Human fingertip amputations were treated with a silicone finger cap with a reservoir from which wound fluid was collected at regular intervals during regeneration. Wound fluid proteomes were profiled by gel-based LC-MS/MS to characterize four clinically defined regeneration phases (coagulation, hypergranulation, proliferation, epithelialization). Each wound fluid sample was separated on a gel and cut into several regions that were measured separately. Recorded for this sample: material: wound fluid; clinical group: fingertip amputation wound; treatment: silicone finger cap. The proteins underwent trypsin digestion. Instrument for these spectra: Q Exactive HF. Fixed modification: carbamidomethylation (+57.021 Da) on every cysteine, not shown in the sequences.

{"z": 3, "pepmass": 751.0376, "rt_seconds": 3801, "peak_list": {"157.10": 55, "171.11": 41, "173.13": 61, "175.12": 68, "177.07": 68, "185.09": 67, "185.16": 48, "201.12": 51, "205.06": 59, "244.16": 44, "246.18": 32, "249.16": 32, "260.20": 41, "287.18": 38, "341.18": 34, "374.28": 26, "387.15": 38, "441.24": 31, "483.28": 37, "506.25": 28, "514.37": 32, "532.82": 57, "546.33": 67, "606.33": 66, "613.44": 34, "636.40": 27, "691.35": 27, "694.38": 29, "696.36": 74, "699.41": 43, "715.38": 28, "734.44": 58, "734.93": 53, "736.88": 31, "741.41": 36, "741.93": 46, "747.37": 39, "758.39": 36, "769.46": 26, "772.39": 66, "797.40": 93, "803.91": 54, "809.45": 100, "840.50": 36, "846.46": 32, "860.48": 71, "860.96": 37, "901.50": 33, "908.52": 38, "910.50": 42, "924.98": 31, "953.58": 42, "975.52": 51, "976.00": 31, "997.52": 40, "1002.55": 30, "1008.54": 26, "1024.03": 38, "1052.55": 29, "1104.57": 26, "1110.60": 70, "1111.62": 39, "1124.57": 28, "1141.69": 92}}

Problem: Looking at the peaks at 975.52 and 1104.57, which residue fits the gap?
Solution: It works out to 129.05, which fits glutamate (E) (residue mass 129.04).

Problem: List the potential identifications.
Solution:
* M[Oxidation]GPTELLIEM[Oxidation]EDWKGDKVK 99%

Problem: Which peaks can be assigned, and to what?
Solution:
177.07 → a2
205.06 → b2
246.18 → y2
374.28 → y3
546.33 → y5
694.38 → b7-CH4SO
747.37 → y12++
758.39 → b7
803.91 → y13++
924.98 → y15++
975.52 → y8
1024.03 → y17++
1052.55 → y18++
1104.57 → y9

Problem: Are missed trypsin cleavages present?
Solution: 2 skipped, after K14 and K17.

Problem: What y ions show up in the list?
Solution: y2, y3, y5, y8, y9, y12, y13, y15, y17 and y18.

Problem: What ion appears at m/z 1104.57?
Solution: The peak at m/z 1104.57 is y9: the last 9 residues (EDWKGDKVK), charge 1+.